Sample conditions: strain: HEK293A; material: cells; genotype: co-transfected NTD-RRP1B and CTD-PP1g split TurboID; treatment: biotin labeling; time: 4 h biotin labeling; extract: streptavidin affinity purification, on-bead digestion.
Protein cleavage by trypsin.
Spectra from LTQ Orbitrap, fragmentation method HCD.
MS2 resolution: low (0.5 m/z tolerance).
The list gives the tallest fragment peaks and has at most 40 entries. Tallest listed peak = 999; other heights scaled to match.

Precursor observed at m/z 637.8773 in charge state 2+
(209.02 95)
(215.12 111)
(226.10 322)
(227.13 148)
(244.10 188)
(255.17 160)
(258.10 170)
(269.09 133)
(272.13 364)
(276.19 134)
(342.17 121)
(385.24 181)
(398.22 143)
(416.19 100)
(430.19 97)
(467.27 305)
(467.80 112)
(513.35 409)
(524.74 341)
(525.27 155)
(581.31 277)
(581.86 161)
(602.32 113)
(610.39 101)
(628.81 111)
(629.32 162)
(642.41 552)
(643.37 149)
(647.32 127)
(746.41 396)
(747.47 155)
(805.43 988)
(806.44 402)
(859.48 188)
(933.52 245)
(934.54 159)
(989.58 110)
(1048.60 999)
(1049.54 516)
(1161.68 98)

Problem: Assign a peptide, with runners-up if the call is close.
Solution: IIDKYEKIPR (99%)

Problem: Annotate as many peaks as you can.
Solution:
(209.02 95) [b2-H2O]
(215.12 111) [n/a]
(226.10 322) [n/a]
(227.13 148) [b2]
(244.10 188) [n/a]
(255.17 160) [y2-NH3]
(258.10 170) [n/a]
(269.09 133) [n/a]
(272.13 364) [y2]
(276.19 134) [n/a]
(342.17 121) [b3]
(385.24 181) [y3]
(398.22 143) [n/a]
(416.19 100) [n/a]
(430.19 97) [n/a]
(467.27 305) [y7^2]
(467.80 112) [n/a]
(513.35 409) [y4]
(524.74 341) [y8^2]
(525.27 155) [n/a]
(581.31 277) [y9^2]
(581.86 161) [n/a]
(602.32 113) [n/a]
(610.39 101) [n/a]
(628.81 111) [prec-H2O^2]
(629.32 162) [n/a]
(642.41 552) [y5]
(643.37 149) [y5 iso1]
(647.32 127) [n/a]
(746.41 396) [n/a]
(747.47 155) [n/a]
(805.43 988) [y6]
(806.44 402) [y6 iso1]
(859.48 188) [n/a]
(933.52 245) [y7]
(934.54 159) [y7 iso1]
(989.58 110) [n/a]
(1048.60 999) [y8]
(1049.54 516) [y8 iso1]
(1161.68 98) [y9]

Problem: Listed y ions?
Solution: y2, y3, y4, y5, y6, y7, y8 and y9.

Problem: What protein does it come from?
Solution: Nucleolar complex protein 3 homolog (NOC3L, Q8WTT2), residues 130 to 139.